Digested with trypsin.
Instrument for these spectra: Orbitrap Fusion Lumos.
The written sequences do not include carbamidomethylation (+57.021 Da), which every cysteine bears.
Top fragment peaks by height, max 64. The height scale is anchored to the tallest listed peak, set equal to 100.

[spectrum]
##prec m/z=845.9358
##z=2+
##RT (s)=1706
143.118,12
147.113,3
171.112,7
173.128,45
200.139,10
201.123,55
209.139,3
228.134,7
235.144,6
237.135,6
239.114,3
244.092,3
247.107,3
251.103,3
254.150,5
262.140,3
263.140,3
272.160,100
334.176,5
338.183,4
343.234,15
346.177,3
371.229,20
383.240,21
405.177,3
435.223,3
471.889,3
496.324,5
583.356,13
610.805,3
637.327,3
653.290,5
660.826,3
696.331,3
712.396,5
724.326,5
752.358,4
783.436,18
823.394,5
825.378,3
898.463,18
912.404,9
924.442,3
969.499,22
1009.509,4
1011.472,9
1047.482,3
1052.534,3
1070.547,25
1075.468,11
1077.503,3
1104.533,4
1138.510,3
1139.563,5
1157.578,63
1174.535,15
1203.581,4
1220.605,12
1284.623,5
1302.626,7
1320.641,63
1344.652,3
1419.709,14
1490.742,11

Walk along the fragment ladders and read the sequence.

The precursor, m/z 845.9358 with charge state 2+, has neutral mass 1689.857 Da.

y ladder from the C-terminus, baseline water + proton = 19.018:
y1 147.113: +128.095 = K
y3 383.240: +236.127 = a gap that may be H + V (this step gives no order)
y4 496.324: +113.084 = L/I
y5 583.356: +87.032 = S
y6 712.396: +129.040 = E
y7 783.436: +71.040 = A
y8 898.463: +115.027 = D
y9 969.499: +71.036 = A
y10 1070.547: +101.048 = T
y11 1157.578: +87.031 = S
y12 1320.641: +163.063 = Y
y13 1419.709: +99.068 = V
y14 1490.742: +71.033 = A
Delta mass, final y ion to intact peptide (MH+): 200.12 = a gap that may be L/I + S, or T + V (this step gives no order)

b-ion series, N-terminus onward, starting at 1.007 (a proton):
b2 201.123: +200.116 = a gap that may be L/I + S, or T + V (this step gives no order)
b3 272.160: +71.037 = A
b4 371.229: +99.069 = V

These singly charged ions give only part of the sequence: <gap 200.116>AVYSTADAESL<gap 236.127>K. L stands for leucine or isoleucine, which have the same mass.

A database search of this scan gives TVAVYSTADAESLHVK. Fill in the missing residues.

TV weighs 200.116, for the gap of 200.116.
HV weighs 236.127, for the gap of 236.127.
Whole peptide: calculated 1689.857 Da, measured 1689.857.

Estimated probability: 99%
Identified fragments: 147.113 (y1), 383.240 (y3), 496.324 (y4), 583.356 (y5), 712.396 (y6), 783.436 (y7), 898.463 (y8), 969.499 (y9), 1070.547 (y10), 1157.578 (y11), 1320.641 (y12), 660.826 (y12 2+), 1419.709 (y13), 1490.742 (y14), 201.123 (b2), 272.160 (b3), 371.229 (b4), 1052.534 (y10-H2O), 1139.563 (y11-H2O), 1302.626 (y12-H2O), 254.150 (b3-H2O), 173.128 (a2), 343.234 (a4), 143.118 (internal VA-CO), 171.112 (internal VA), 209.139 (internal HV-CO), 235.144 (internal VY-CO), 237.135 (internal HV), 251.103 (internal YS), 263.140 (internal VY), 334.176 (internal AVY), 338.183 (internal SLH)